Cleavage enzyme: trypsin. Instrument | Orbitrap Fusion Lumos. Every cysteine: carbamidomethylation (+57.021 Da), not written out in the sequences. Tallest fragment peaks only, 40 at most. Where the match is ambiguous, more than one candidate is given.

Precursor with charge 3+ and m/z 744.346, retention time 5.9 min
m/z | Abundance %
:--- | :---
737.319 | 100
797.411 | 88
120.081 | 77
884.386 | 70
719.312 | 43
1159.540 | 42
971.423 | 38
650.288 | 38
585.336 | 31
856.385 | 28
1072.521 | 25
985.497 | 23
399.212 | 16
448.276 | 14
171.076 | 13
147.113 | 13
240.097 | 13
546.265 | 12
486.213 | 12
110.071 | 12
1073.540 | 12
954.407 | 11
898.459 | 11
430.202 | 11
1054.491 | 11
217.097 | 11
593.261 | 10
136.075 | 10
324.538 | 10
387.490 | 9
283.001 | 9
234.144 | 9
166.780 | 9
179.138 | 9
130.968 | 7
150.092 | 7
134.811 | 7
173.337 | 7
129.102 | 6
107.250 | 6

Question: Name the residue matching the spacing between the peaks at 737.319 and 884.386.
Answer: They sit 147.067 apart, and that matches phenylalanine (F) (residue mass 147.068).

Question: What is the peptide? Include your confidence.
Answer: RDSAYGSFSTSSSTPDHTLSK
Confidence in the match: 99%

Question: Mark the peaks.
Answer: imm. H = 110.071; imm. F = 120.081; y1-18 = 129.102; imm. Y = 136.075; y1 = 147.113; y2 = 234.144; y7^2+ = 399.212; b4 = 430.202; y4 = 448.276; b9^2+ = 486.213; y5 = 585.336; b5 = 593.261; b6 = 650.288; b7-18 = 719.312; b7 = 737.319; y7 = 797.411; b8 = 884.386; y8 = 898.459; b9 = 971.423; y9 = 985.497; y10 = 1072.521; y11 = 1159.540

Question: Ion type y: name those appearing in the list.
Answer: y1, y2, y4, y5, y7, y8, y9, y10 and y11.

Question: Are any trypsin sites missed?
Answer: Yes, 1: after R1.

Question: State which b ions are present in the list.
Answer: b4, b5, b6, b7, b8 and b9.